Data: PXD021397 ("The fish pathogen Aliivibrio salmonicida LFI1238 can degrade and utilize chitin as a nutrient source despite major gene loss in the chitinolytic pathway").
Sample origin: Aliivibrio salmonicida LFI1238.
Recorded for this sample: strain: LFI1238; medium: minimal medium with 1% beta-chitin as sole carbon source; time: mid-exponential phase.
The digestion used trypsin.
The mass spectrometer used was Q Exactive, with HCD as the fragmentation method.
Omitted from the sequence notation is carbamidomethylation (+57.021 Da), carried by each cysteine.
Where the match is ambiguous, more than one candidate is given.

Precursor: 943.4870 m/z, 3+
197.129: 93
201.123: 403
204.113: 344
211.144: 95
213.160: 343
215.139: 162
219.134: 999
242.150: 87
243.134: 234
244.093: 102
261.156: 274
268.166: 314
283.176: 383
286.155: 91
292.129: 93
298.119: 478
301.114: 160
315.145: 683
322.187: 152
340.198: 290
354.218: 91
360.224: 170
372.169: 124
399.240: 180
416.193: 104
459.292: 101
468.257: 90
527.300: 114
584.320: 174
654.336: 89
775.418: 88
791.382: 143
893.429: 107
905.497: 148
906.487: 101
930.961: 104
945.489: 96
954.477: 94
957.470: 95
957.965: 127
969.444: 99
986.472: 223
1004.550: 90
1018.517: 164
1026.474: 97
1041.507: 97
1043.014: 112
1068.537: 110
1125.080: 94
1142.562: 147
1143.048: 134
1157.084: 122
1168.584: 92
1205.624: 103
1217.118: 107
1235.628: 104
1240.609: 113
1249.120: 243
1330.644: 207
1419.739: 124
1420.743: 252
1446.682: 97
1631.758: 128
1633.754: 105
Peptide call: IVWQGPGKPLFM[+15.9949]TGPATHVYDGQLSI (possible, 60%)
Neutral mass: 2827.439 Da
Marked peaks:
201.123 y2-H2O
213.160 b2
219.134 y2
283.176 int(PGK)
301.114 int(DGQ)
340.198 int(GPGK)
372.169 int(WQG)
399.240 b3
527.300 b4
584.320 b5
1240.609 b23-NH3(2+)
1249.120 b23(2+)
Likely also present: ATIEEFGDQWTKPGNFVGNGAFVVNK/3 at m/z 942.47, with y2 261.156, y3 360.224, y4 459.292, y10 1004.550, y14 1419.739